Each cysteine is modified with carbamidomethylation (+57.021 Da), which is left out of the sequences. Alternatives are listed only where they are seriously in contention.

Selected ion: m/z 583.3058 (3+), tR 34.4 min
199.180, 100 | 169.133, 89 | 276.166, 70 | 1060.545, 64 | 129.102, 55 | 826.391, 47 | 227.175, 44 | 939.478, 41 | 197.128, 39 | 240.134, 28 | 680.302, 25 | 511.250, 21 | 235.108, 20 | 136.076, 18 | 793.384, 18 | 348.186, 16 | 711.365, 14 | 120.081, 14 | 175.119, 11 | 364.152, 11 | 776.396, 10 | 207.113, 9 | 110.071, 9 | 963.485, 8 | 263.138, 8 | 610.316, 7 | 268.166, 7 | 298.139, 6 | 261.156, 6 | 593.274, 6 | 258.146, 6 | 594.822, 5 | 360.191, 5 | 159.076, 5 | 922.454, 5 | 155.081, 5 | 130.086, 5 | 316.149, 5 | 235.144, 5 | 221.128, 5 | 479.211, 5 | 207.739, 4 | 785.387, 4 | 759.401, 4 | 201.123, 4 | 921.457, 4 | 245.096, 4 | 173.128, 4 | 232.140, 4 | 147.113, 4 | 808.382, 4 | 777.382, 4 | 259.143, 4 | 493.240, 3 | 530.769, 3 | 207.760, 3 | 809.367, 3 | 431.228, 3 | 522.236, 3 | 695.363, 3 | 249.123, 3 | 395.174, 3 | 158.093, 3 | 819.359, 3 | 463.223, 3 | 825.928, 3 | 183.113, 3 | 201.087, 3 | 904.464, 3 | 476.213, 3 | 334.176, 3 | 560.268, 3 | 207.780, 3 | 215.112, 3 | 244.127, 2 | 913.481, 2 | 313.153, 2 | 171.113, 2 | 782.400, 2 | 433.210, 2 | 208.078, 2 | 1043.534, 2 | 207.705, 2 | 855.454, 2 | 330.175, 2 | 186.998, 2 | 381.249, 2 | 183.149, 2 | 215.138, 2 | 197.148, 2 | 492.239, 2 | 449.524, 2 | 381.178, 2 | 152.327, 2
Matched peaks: 169.133 a2, 276.166 y2, 1060.545 y10, 197.128 b2, 680.302 y6, 136.076 imm(Y), 793.384 y7, 175.119 y1, 364.152 int. YAE, 776.396 y14²⁺, 963.485 y9, 268.166 int. PGI, 593.274 y5, 594.822 y11²⁺, 360.191 b3, 259.143 y2-NH3, 431.228 b4, 522.236 y4, 158.093 y1-NH3, 825.928 y15²⁺, 334.176 int. VYA, 560.268 b5, 381.249 int. PGII
ID: PVYAEKPGIISAMDTR, almost certain, 99%
Modifications: none
Precursor error: -1.1 ppm

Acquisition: Digestion of the proteins employed trypsin. Setup: Q Exactive, HCD.